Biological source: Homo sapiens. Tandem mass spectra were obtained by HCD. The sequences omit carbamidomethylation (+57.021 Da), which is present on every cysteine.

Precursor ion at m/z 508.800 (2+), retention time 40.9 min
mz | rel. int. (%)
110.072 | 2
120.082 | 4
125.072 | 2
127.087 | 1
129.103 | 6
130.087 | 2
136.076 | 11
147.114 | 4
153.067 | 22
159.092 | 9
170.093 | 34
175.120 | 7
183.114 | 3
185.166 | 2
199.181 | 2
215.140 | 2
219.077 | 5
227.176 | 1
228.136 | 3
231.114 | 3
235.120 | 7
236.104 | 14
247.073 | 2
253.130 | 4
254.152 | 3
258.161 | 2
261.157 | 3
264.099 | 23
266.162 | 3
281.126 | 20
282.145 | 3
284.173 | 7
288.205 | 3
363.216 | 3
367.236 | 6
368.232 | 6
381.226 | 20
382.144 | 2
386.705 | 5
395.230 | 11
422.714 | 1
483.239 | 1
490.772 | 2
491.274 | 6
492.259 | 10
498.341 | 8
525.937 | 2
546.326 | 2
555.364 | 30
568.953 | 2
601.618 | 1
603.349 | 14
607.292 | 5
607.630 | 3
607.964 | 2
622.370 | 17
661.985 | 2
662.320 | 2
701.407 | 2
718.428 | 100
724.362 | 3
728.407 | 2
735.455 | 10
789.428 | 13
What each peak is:
147.11 → y1
284.17 → y2
381.23 → y3
622.37 → y5
735.46 → y6
368.23 → y6 2+
282.15 → b3
395.23 → b4
129.10 → y1-H2O
130.09 → y1-NH3
266.16 → y2-H2O
363.22 → y3-H2O
491.27 → y4-H2O
492.26 → y4-NH3
718.43 → y6-NH3
254.15 → a3
367.24 → a4
110.07 → H immonium
Top hit: [-17.0265]-QAVLLQPHK (prob. 99%)
Modifications: cyclisation to pyroglutamate on the N-terminus | Bond coverage: 5 of 8 | Protein match: V-type proton ATPase subunit C 2 (ATP6V1C2, Q8NEY4) | Residues: 362-370 | Order not shown by the fragments: Q1-V3, L5-Q6